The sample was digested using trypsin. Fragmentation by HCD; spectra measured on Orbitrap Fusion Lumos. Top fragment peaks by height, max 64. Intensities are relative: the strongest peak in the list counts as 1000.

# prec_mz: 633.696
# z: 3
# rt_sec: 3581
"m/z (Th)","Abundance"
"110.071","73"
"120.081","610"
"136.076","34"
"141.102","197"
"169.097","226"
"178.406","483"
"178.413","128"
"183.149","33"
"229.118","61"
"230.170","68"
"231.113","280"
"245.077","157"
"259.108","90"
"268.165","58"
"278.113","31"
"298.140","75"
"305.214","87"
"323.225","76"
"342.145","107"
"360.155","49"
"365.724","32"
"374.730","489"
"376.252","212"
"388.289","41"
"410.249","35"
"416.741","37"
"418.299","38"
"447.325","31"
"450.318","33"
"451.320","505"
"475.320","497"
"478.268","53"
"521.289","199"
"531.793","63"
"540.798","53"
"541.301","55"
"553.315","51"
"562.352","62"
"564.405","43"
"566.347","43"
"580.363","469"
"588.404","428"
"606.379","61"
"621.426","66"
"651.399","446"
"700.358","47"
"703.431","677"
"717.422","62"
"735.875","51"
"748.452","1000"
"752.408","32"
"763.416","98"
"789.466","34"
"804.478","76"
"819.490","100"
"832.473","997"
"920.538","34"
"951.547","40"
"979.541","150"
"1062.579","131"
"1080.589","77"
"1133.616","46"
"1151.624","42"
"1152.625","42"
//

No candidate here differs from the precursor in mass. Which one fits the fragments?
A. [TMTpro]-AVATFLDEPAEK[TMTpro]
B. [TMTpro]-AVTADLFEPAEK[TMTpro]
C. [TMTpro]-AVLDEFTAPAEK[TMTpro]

[TMTpro]-AVLDEFTAPAEK[TMTpro], labeled C. b and y ions matched: 9 for A, 8 for B and 16 for C.

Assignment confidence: 0.99
Fragment matches:
120.081 imm F
141.102 int(AP-CO)
169.097 int(AP)
229.118 int(LD)
245.077 int(DE)
298.140 int(PAE)
305.214 tag ion
365.724 y4-H2O++
374.730 y4++
376.252 b1
410.249 y5++
447.325 a2
451.320 y1
475.320 b2
562.352 y2-H2O
580.363 y2
588.404 b3
651.399 y3
703.431 b4
748.452 y4
804.478 a5
819.490 y5
832.473 b5
920.538 y6
951.547 a6
979.541 b6
1062.579 b7-H2O
1080.589 b7
1133.616 b8-H2O
1151.624 b8
1152.625 b8 13C